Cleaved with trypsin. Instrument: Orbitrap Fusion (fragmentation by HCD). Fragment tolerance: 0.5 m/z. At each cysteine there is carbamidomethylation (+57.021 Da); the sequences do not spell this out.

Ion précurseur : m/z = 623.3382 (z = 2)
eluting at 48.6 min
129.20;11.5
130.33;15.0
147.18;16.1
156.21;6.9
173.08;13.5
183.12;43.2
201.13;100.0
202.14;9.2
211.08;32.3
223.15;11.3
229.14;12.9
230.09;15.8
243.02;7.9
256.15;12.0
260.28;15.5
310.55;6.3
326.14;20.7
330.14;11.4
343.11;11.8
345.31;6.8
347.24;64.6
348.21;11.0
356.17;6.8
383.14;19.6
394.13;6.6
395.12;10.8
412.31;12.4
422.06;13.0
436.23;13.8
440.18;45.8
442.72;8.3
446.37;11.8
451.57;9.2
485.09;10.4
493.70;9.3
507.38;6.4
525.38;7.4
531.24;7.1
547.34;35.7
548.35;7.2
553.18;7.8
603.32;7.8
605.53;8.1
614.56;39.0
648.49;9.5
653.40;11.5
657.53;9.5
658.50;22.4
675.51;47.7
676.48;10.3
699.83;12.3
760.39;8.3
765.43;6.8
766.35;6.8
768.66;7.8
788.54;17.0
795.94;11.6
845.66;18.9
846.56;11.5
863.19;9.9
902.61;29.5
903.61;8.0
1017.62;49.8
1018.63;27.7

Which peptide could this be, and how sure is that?
EVDGGLQTVSLK (confidence 99%)

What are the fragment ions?
129.20 -> y(1)-H2O | 147.18 -> y(1) | 201.13 -> a(2) | 211.08 -> b(2)-H2O | 229.14 -> b(2) | 260.28 -> y(2) | 326.14 -> b(3)-H2O | 347.24 -> y(3) | 383.14 -> b(4)-H2O | 440.18 -> b(5)-H2O | 446.37 -> y(4) | 547.34 -> y(5) | 548.35 -> y(5) M+1 | 553.18 -> b(6)-H2O | 614.56 -> precursor-H2O^2+ | 675.51 -> y(6) | 676.48 -> y(6) M+1 | 788.54 -> y(7) | 845.66 -> y(8) | 846.56 -> y(8) M+1 | 902.61 -> y(9) | 903.61 -> y(9) M+1 | 1017.62 -> y(10) | 1018.63 -> y(10) M+1

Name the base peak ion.
What appears at m/z 201.13 is a(2), namely the first 2 residues (EV), charge 1+, minus CO.

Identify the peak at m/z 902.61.
The signal at m/z 902.61 is annotated y(9): the last 9 residues (GGLQTVSLK), charge 1+.

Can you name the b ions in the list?
b2.

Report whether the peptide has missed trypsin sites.
Zero missed sites.